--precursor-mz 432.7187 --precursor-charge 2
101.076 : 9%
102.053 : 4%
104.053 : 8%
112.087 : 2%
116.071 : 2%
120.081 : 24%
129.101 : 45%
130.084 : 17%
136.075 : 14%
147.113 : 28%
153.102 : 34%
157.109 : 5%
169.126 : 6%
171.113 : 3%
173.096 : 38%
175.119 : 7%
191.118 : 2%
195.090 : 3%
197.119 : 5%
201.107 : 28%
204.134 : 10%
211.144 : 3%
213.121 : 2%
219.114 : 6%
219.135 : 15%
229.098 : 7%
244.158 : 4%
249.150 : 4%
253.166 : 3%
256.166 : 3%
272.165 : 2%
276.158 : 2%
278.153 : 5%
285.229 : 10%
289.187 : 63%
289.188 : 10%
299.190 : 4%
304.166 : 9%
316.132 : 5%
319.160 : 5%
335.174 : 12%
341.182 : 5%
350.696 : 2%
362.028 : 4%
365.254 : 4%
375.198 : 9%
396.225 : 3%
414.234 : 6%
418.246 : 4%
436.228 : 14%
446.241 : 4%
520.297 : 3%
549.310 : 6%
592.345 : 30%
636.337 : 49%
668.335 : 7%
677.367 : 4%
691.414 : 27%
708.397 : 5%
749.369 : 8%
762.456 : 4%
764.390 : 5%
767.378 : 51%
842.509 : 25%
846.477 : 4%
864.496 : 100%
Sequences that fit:
- PMSLTGMK | 99%
Mods: none | Molecular formula: C36H65N9O11S2 | Theoretical neutral mass: 863.4245 Da | Mass error: -1.9 ppm | Bond coverage: 6 of 7 | Observed mass: 863.423 Da | Residues the ladder does not order: L4-T5
Fragment matches:
ion	m/z
y7	767.378
y6	636.337
y1-H2O	129.101
a2	201.107
y1	147.113
y3	335.174
imm(M)	104.053
y7-H2O	749.369
b2	229.098
y5	549.310
y2	278.153
b3	316.132

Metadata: The protease here was trypsin.